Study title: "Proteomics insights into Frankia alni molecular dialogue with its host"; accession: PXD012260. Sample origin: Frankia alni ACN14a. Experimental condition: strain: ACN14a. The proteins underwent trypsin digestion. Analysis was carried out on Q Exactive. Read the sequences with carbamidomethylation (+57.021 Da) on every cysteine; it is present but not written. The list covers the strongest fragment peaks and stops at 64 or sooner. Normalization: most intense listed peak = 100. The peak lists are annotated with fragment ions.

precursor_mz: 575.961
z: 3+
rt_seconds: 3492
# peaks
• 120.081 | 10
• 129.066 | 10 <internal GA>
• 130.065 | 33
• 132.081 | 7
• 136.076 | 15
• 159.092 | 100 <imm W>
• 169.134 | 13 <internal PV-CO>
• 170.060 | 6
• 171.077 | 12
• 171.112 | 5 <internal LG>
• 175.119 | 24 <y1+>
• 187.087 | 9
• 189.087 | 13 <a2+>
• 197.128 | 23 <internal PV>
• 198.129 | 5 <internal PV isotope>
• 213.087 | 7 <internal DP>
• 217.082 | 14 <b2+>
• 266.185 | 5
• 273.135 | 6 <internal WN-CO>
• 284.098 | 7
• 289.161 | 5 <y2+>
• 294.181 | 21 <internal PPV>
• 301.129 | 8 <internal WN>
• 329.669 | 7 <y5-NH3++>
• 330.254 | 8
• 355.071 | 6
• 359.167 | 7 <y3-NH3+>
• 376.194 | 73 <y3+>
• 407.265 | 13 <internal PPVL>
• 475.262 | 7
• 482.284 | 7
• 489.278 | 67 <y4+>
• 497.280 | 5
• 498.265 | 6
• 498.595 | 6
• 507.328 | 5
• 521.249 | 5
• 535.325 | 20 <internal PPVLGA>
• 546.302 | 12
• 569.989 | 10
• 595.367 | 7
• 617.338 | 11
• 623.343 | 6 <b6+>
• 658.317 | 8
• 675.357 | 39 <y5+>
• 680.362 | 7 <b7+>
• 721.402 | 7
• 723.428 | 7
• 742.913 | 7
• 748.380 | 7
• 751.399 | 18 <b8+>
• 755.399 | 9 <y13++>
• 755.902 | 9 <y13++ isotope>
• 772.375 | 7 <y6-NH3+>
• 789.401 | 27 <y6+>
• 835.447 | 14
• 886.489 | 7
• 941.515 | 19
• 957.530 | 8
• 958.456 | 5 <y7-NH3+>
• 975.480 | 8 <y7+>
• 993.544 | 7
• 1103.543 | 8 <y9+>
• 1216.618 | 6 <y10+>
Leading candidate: TDPPVLGAWNWISNR (confidence 99%)
Calculated monoisotopic mass: 1724.8635 Da | Share of listed intensity explained: 67% | Source protein: Lipoprotein (FRAAL4507, Q0RH84) | Location: 140-154 | Taxon: Frankia alni | Observed mass: 1724.861 Da